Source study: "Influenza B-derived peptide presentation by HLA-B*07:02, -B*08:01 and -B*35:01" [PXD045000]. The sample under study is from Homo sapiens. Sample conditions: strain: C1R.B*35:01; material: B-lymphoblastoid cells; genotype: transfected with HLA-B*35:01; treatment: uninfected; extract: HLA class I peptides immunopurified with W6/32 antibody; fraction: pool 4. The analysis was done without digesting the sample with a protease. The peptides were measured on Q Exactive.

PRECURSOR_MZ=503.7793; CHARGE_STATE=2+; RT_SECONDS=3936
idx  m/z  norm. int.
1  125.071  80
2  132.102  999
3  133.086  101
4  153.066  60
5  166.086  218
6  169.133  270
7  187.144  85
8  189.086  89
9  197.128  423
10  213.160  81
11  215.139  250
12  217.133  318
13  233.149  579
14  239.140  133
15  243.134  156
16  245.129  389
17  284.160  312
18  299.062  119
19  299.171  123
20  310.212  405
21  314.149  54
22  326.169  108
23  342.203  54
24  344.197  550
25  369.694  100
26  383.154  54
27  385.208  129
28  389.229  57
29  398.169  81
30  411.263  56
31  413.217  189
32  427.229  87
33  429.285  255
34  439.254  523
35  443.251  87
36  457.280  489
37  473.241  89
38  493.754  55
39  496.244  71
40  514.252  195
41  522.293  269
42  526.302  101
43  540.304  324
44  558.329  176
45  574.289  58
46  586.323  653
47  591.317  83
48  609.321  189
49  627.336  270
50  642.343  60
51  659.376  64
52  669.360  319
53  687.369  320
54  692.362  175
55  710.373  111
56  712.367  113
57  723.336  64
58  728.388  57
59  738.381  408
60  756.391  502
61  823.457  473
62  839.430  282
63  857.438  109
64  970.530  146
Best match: FPVIETSTL
How sure: very strong
Runners-up: none
Elemental formula: C47H75N9O15; Monoisotopic mass: 1005.5383 Da; Mass error: +5.7 ppm; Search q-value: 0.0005; From protein: GTP-binding protein 4 (GTPBP4, Q9BZE4); Location: 315-323; Organism: Homo sapiens; Precursor neutral mass: 1005.544 Da
Marked peaks: y1 at 132.102 | y2-H2O at 215.139 | a2 at 217.133 | y2 at 233.149 | b2 at 245.129 | internal PVI at 310.212 | internal VIE at 342.203 | b3 at 344.197 | a4 at 429.285 | internal PVIE at 439.254 | internal VIET at 443.251 | b4 at 457.280 | internal PVIET at 540.304 | a5 at 558.329 | b5 at 586.323 | internal PVIETS at 627.336 | a6 at 659.376 | b6-H2O at 669.360 | b6 at 687.369 | b7-H2O at 756.391 | b8-H2O at 857.438